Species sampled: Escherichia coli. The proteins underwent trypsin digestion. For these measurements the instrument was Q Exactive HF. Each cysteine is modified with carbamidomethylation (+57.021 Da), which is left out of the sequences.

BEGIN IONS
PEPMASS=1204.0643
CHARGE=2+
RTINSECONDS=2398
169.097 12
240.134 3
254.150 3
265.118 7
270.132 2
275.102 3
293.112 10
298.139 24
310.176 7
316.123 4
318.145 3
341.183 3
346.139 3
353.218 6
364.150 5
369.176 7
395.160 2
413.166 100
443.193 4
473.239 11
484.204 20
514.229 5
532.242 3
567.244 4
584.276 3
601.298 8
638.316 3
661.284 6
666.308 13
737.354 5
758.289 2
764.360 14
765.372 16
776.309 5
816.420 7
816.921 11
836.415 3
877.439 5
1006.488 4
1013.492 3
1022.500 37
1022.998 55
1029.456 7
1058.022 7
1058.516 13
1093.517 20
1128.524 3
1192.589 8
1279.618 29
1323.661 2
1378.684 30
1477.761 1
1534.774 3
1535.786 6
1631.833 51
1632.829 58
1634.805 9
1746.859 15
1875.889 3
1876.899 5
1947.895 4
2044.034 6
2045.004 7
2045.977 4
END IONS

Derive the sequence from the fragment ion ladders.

The neutral mass is 2406.114 Da for the 2+ precursor at m/z 1204.0643.

y series from the C-terminal end, starting value H2O + H+ (19.018):
y2 310.176: +291.158 = a gap that fits K + Y (order open)
y3 473.239: +163.063 = Y
y4 601.298: +128.059 = Q
y5 764.360: +163.062 = Y
y6 877.439: +113.079 = L/I
y7 1006.488: +129.049 = E
y8 1093.517: +87.029 = S
y9 1192.589: +99.072 = V
y10 1279.618: +87.029 = S
y11 1378.684: +99.066 = V
y12 1477.761: +99.077 = V
y13 1534.774: +57.013 = G
y14 1631.833: +97.059 = P
y15 1746.859: +115.026 = D
y16 1875.889: +129.030 = E
Subtract the last y ion from the whole peptide (MH+): 531.23 = an unresolved gap

b ions read from the N-terminal end; the starting point is a proton (1.007):
b2 293.112: +292.105 = a gap that fits E + Y (order open)
b3 364.150: +71.038 = A
b5 532.242: +168.092 = a gap that fits A + P (order open)
b6 661.284: +129.042 = E
b7 776.309: +115.025 = D
b 1029.456: +253.147 = a gap that fits P + R (order open)
b 1128.524: +99.068 = V

What the steps support is [292.105 Da]A[168.092 Da]EDPGVVSVSELYQY[291.158 Da]; they leave the rest open. Mass does not tell L from I, so L stands for either.

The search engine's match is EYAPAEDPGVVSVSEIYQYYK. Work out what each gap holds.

292.105 Da is EY, whose residues add up to 292.106.
168.092 Da is PA, whose residues add up to 168.090.
291.158 Da is YK, whose residues add up to 291.158.
Total: 2406.127 Da calculated, 2406.114 Da from the precursor.

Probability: 0.99
Marked peaks: {"413.166": "internal-PAED", "1632.829": "y14 iso1", "1022.998": "y18 2+ iso1", "1631.833": "y14", "1022.500": "y18 2+", "1378.684": "y11", "1279.618": "y10", "298.139": "internal-PAE", "1093.517": "y8", "1746.859": "y15", "764.360": "y5", "1058.516": "y19 2+ iso1", "169.097": "internal-AP", "816.921": "y14 2+ iso1", "473.239": "y3", "293.112": "b2", "601.298": "y4", "1192.589": "y9", "265.118": "a2", "816.420": "y14 2+", "310.176": "y2", "1058.022": "y19 2+", "369.176": "internal-APAE", "1029.456": "b10", "353.218": "internal-PGVV", "661.284": "b6", "1535.786": "y13 iso1", "776.309": "b7", "877.439": "y6", "514.229": "b5-H2O", "364.150": "b3", "1876.899": "y16 iso1", "443.193": "b4-H2O", "1006.488": "y7", "567.244": "internal-PAEDPG", "254.150": "internal-PGV", "1128.524": "b11", "1013.492": "y18-H2O 2+", "584.276": "y4-NH3", "1875.889": "y16", "1534.774": "y13", "346.139": "b3-H2O", "532.242": "b5", "275.102": "b2-H2O", "240.134": "internal-APA", "1477.761": "y12"}